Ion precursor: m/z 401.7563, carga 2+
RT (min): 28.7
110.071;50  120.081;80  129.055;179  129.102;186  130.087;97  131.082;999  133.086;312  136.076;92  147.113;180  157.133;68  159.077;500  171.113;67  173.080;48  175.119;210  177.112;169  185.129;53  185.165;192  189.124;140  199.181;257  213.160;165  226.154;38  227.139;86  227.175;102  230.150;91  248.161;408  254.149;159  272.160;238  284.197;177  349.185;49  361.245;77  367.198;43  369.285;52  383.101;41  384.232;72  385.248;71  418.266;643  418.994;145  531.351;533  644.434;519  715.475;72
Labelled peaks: 147.113 y1, 248.161 y2, 361.245 y3, 418.266 y4, 531.351 y5, 644.434 y6, 715.475 y7, 159.077 b2, 272.160 b3, 385.248 b4, 129.102 y1-H2O, 130.087 y1-NH3, 230.150 y2-H2O, 254.149 b3-H2O, 131.082 a2, 157.133 internal AL-CO, 171.113 internal IG, 185.129 internal AL, 199.181 internal LI-CO, 227.175 internal LI, 284.197 internal LIG
Best candidate: SALIGLTK 0.99
Mods: none; Mass error: +2.5 ppm; Bonds covered: 7 of 7; Neutral mass: 801.498 Da; Stretches of unproven order: none

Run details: Digestion: trypsin. Mass spectrometer: Q Exactive. Fragmentation method: HCD.